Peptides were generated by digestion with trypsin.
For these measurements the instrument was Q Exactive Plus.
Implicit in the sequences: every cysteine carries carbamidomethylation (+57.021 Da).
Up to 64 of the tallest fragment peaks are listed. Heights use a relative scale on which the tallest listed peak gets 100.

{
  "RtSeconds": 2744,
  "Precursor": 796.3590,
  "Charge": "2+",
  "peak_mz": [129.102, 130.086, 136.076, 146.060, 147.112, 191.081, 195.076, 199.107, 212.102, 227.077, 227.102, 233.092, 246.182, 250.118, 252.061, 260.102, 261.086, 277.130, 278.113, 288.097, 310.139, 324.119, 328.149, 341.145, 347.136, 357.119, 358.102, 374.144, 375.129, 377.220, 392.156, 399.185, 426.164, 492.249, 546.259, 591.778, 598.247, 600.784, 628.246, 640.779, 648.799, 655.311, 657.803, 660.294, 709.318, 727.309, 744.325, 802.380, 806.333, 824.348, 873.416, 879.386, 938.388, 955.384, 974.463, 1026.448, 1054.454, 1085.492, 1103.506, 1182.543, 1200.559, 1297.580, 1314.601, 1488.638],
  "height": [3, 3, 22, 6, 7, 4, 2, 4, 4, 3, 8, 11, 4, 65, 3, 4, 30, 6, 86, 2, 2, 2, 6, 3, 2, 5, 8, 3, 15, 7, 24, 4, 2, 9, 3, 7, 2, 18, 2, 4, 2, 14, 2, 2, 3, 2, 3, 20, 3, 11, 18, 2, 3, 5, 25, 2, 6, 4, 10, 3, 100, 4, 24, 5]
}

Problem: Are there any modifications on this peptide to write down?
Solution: No modification to report.

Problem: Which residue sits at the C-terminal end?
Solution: K = lysine.

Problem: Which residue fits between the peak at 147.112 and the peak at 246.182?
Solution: The two peaks differ by 99.070; this matches valine (V), residue mass 99.068.

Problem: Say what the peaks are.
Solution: 147.112 is y1 +K, 246.182 is y2 +V, 377.220 is y3 +M, 492.249 is y4 +D, 655.311 is y5 +Y, 802.380 is y6 +F, 873.416 is y7 +A, 974.463 is y8 +T, 1103.506 is y9 +E, 1200.559 is y10 +P, 600.784 is y10++, 1314.601 is y11 +N, 657.803 is y11++, 278.113 is b2 +NY, 392.156 is b3 +N, 129.102 is y1-H2O, 130.086 is y1-NH3, 1085.492 is y9-H2O, 1182.543 is y10-H2O, 591.778 is y10-H2O++, 1297.580 is y11-NH3, 648.799 is y11-H2O++, 260.102 is b2-H2O, 261.086 is b2-NH3, 374.144 is b3-H2O, 375.129 is b3-NH3, 250.118 is a2, 199.107 is PE-CO internal, 212.102 is NP internal, 227.102 is PE internal, 310.139 is PET-H2O internal, 328.149 is PET internal, 341.145 is NPE internal, 399.185 is PETA internal, 426.164 is FYD internal, 546.259 is PETAF internal, 709.318 is PETAFY internal, 136.076 is imm. Y

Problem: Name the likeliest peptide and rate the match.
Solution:
  NYNPETAFYDMVK	99%

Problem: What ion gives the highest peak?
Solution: m/z 1200.559 is due to y10, that is, the last 10 residues (PETAFYDMVK), charge 1+.